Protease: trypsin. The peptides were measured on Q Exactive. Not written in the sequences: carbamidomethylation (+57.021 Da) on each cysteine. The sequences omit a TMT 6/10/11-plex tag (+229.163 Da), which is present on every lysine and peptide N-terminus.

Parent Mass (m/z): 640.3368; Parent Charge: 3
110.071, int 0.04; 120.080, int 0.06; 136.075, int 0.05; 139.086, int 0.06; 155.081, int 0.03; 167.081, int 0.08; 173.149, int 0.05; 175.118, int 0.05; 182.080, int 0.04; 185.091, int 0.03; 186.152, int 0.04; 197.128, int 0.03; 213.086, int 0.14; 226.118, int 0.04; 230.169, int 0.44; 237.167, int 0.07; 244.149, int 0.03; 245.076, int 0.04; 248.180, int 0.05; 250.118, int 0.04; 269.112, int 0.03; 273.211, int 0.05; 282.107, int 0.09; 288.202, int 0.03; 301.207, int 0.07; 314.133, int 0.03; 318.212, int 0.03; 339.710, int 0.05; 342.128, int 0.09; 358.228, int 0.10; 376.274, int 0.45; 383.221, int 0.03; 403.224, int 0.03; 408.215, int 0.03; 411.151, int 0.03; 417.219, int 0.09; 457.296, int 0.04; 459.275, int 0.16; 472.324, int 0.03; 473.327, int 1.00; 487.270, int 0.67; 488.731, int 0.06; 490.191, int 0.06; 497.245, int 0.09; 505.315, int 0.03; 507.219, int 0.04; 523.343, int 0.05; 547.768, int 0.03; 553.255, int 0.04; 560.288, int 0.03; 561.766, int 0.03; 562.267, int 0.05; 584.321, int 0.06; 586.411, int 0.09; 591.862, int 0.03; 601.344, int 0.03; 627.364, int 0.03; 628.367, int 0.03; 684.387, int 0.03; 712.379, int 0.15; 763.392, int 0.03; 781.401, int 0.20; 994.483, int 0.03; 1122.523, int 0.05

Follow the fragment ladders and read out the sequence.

For precursor m/z 640.3368 and charge 3+: neutral mass 1917.989 Da.

y ions, from the C-terminus, starting at water plus a proton (19.018):
y1 376.274: +357.256 = K(+229.16)
y2 473.327: +97.053 = P
y3 586.411: +113.084 = L/I
MH+ - last y ion: 1332.58 = a gap of unknown composition

The b-ion series, read from the N-terminus, with a start of 1.007 (one proton):
b1 301.207: +300.200 = A with the terminal +229.16
b2 358.228: +57.021 = G
b3 487.270: +129.042 = E
b4 584.321: +97.051 = P
b5 712.379: +128.058 = Q

Between the cleavages of b 712.379 and y 586.411, by the precursor mass: 621.21 = a gap of unknown composition

So far the sequence reads AGEPQ[621.21]LPK, with masses in place of the unread parts. Mass does not tell L from I, so L stands for either.

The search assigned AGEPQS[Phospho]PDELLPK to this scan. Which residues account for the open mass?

621.21 Da is S[Phospho]PDEL, whose residues add up to 621.205.
Total: 1917.985 Da calculated, 1917.989 Da from the precursor.

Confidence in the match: 99%
Matched peaks:
- 376.274: y1
- 473.327: y2
- 237.167: y2(2+)
- 586.411: y3
- 301.207: b1
- 358.228: b2
- 487.270: b3
- 584.321: b4
- 712.379: b5
- 1122.523: b9-H3PO4
- 273.211: a1
- 459.275: a3
- 684.387: a5
- 185.091: internal-PD-CO
- 213.086: internal-PD
- 226.118: internal-PQ
- 245.076: internal-DE
- 342.128: internal-PDE
- 230.169: tag ion